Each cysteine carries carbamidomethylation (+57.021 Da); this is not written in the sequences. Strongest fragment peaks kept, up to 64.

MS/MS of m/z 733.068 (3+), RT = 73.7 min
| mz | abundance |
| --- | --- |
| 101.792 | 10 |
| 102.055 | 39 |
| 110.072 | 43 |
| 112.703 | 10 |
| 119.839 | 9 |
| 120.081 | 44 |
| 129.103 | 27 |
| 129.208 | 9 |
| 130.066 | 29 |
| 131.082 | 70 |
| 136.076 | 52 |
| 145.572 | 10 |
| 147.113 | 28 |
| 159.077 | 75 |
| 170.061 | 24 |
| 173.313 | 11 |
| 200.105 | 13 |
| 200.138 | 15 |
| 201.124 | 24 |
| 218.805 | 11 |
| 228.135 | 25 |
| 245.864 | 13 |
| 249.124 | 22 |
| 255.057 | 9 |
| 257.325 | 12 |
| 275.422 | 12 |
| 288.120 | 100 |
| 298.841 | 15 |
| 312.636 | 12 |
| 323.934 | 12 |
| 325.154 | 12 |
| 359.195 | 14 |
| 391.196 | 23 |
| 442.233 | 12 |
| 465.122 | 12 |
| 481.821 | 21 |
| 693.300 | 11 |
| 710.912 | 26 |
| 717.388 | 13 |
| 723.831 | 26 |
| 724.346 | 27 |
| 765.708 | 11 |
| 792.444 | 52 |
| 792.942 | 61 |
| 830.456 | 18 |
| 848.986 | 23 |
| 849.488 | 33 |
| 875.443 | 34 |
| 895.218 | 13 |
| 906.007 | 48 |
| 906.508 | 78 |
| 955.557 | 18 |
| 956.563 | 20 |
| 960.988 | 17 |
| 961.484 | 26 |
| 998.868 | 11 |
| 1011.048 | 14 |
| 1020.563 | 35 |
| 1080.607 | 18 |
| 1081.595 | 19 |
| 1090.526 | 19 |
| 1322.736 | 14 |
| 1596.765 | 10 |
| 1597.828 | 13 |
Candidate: SAEVNLYVQIHLLQFHGTK (near certain)
Molecular formula: C101H157N27O28; Theoretical neutral mass: 2196.1691 Da; Bonds covered: 9 of 18; From protein: Maspardin (SPG21, Q9NZD8); Residues: 262-280; Taxon: Homo sapiens; Precursor neutral mass: 2196.182 Da
Assigned peaks:
102.055 Imm-E
110.072 Imm-H
120.081 Imm-F
129.103 y1-18
131.082 a2
136.076 Imm-Y
147.113 y1
159.077 b2
288.120 b3
710.912 y12^2
792.444 y13^2
792.942 y13^2 13C
830.456 y7
848.986 y14^2
849.488 y14^2 13C
906.007 y15^2
906.508 y15^2 13C
1011.048 y17-18^2
1080.607 y9

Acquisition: Organism(s): Homo sapiens. Proteolysis was carried out with trypsin. The fragments were produced by HCD.